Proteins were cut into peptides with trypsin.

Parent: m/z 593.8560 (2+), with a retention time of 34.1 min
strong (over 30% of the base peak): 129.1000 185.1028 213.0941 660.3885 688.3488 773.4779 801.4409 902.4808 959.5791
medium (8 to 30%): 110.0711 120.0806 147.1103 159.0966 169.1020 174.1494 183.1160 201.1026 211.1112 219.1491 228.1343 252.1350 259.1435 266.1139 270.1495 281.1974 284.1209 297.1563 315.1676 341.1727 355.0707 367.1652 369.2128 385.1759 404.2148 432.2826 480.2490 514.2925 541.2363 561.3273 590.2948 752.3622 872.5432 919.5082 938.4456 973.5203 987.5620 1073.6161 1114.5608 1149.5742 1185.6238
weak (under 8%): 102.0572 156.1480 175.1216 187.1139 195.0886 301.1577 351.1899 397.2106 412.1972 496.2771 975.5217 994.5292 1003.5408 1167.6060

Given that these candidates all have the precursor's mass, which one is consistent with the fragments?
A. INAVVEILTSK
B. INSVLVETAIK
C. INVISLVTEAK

Answer: B
Matches among the b and y ions: 4 for A, 10 for B and 5 for C.

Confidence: confident, 99%
Peaks accounted for: 773.4779 (y7) | 959.5791 (y9) | 660.3885 (y6) | 1073.6161 (y10) | 228.1343 (b2) | 147.1103 (y1) | 297.1563 (b3-H2O) | 872.5432 (y8) | 561.3273 (y5) | 432.2826 (y4) | 315.1676 (b3) | 211.1112 (b2-NH3) | 397.2106 (b4-NH3)